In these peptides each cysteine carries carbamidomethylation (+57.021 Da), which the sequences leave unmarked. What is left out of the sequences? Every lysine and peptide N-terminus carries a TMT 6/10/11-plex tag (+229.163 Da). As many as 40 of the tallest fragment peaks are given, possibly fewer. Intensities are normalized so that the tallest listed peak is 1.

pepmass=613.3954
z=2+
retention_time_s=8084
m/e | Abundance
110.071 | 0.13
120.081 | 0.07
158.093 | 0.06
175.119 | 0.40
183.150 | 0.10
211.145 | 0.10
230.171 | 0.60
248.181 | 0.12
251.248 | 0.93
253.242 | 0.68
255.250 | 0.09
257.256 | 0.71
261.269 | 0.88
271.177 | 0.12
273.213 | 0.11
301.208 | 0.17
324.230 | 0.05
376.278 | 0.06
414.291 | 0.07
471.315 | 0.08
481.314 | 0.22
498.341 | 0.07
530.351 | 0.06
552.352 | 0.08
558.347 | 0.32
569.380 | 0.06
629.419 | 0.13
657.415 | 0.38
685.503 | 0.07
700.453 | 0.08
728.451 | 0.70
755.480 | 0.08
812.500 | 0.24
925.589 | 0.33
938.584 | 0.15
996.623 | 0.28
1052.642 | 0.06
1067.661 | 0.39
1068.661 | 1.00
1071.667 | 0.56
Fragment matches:
y1-NH3 158.09
y1 175.12
cleaved tag 230.17
y2-NH3 271.18
a1 273.21
b1 301.21
internal PLL 324.23
b2 414.29
b3 471.32
y4-NH3 481.31
y4 498.34
a4 530.35
y5-NH3 552.35
b4 558.35
y5 569.38
a5 629.42
b5 657.42
a6 700.45
b6 728.45
y7 755.48
y8 812.50
y9 925.59
b8 938.58
Ranked matches:
* ALGSVAPLLR | 0.99
Modifications: only the fixed ones; Intensity explained: 42%; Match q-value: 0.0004; Species: Mytilus galloprovincialis; Precursor neutral mass: 1224.776 Da; Residues whose order the peaks leave open: P7-L8

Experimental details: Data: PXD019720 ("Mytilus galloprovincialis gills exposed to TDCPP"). Sample source (organism): Mytilus galloprovincialis. The digesting enzyme was trypsin. Tandem mass spectra were obtained on LTQ Orbitrap Elite.